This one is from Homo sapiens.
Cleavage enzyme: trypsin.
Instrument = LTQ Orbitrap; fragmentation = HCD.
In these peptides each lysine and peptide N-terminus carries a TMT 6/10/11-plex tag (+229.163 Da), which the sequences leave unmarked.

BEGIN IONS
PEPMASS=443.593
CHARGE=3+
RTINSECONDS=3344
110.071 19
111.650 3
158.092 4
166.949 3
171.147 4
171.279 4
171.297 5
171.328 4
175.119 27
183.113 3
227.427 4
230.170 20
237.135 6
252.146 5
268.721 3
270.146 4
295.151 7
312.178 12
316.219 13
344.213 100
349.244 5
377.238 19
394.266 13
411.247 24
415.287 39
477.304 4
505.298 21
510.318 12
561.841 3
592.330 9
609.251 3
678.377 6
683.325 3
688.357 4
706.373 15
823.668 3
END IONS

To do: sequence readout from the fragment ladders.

The 3+ precursor ion, m/z 443.593, has neutral mass 1327.757 Da.

In the y series, reading runs from the C-terminus and begins at water plus a proton (19.018):
y1 175.119: +156.101 = R
y2 312.178: +137.059 = H
y3 411.247: +99.069 = V
y4 510.318: +99.071 = V
Between the last y ion and the whole peptide (MH+): 818.45 = a gap, left open

The b series goes from the N-terminus, and its starting value is a proton (1.007):
b1 377.238: +376.231 = F with the terminal +229.16
b2 505.298: +128.060 = Q
b3 592.330: +87.032 = S
b4 706.373: +114.043 = N

Across the two ladders, b 706.373 to the complement of y 510.318: 113.08 = L/I

We match the spectrum to FQSNLVVHR, calculated mass 1327.756 Da. Caveat: nothing in these steps tells L from I.

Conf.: 99%
Fragment assignments: 175.119 [y1] | 411.247 [y3] | 505.298 [b2] | 230.170 [cleaved tag] | 110.071 [immonium H] | 377.238 [b1] | 706.373 [b4] | 510.318 [y4] | 312.178 [y2] | 592.330 [b3] | 295.151 [y2-NH3] | 237.135 [int VH] | 678.377 [a4] | 349.244 [a1] | 688.357 [b4-H2O] | 158.092 [y1-NH3] | 477.304 [a2]